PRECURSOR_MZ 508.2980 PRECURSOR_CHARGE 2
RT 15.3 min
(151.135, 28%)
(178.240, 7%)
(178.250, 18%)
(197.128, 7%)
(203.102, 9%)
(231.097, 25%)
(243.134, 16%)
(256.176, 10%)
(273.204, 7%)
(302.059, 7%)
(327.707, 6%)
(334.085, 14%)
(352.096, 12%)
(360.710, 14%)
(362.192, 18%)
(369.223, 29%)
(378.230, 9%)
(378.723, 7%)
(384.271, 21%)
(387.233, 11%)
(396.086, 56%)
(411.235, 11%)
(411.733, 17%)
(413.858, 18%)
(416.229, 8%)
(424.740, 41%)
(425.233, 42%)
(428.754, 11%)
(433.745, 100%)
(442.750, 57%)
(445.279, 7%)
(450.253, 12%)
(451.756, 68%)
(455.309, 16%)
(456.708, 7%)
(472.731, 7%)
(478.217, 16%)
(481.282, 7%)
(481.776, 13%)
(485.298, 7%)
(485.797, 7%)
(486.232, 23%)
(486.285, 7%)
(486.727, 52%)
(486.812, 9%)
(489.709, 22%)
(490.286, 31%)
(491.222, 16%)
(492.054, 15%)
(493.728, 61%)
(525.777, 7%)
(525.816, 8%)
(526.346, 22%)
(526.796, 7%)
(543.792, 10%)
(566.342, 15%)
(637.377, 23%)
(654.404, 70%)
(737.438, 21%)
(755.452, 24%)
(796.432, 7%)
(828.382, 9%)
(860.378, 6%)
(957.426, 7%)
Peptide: RVKAAQTEL, probability 0.99
Explained intensity: 35% | Bonds covered: 7 of 8 | Organism: Homo sapiens
Peaks accounted for:
(151.135, 28%) unassigned
(178.240, 7%) unassigned
(178.250, 18%) unassigned
(197.128, 7%) unassigned
(203.102, 9%) unassigned
(231.097, 25%) unassigned
(243.134, 16%) y2-H2O
(256.176, 10%) b2
(273.204, 7%) unassigned
(302.059, 7%) unassigned
(327.707, 6%) b6 2+
(334.085, 14%) unassigned
(352.096, 12%) unassigned
(360.710, 14%) unassigned
(362.192, 18%) y3
(369.223, 29%) b7-H2O 2+
(378.230, 9%) b7 2+
(378.723, 7%) unassigned
(384.271, 21%) b3
(387.233, 11%) unassigned
(396.086, 56%) unassigned
(411.235, 11%) unassigned
(411.733, 17%) unassigned
(413.858, 18%) unassigned
(416.229, 8%) unassigned
(424.740, 41%) unassigned
(425.233, 42%) unassigned
(428.754, 11%) unassigned
(433.745, 100%) b8-H2O 2+
(442.750, 57%) b8 2+
(445.279, 7%) unassigned
(450.253, 12%) unassigned
(451.756, 68%) unassigned
(455.309, 16%) b4
(456.708, 7%) unassigned
(472.731, 7%) unassigned
(478.217, 16%) unassigned
(481.282, 7%) unassigned
(481.776, 13%) unassigned
(485.298, 7%) unassigned
(485.797, 7%) unassigned
(486.232, 23%) unassigned
(486.285, 7%) unassigned
(486.727, 52%) unassigned
(486.812, 9%) unassigned
(489.709, 22%) unassigned
(490.286, 31%) unassigned
(491.222, 16%) unassigned
(492.054, 15%) unassigned
(493.728, 61%) unassigned
(525.777, 7%) unassigned
(525.816, 8%) unassigned
(526.346, 22%) b5
(526.796, 7%) unassigned
(543.792, 10%) unassigned
(566.342, 15%) unassigned
(637.377, 23%) b6-NH3
(654.404, 70%) b6
(737.438, 21%) b7-H2O
(755.452, 24%) b7
(796.432, 7%) unassigned
(828.382, 9%) unassigned
(860.378, 6%) unassigned
(957.426, 7%) unassigned

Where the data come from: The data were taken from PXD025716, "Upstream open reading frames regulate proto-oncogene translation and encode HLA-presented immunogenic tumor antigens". Source species: Homo sapiens. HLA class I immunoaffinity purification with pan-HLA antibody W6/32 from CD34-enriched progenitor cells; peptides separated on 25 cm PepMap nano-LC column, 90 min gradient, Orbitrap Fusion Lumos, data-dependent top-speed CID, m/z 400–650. Sample conditions: material: CD34-enriched hematopoietic progenitor cells from mobilized blood; clinical group: benign (no hematological malignancy); extract: HLA class I peptides (W6/32 immunoaffinity); method: nano-LC-MS/MS, Orbitrap Fusion Lumos, CID, positive. The peptides went into the measurement without being digested by a protease. The fragments were produced by CID.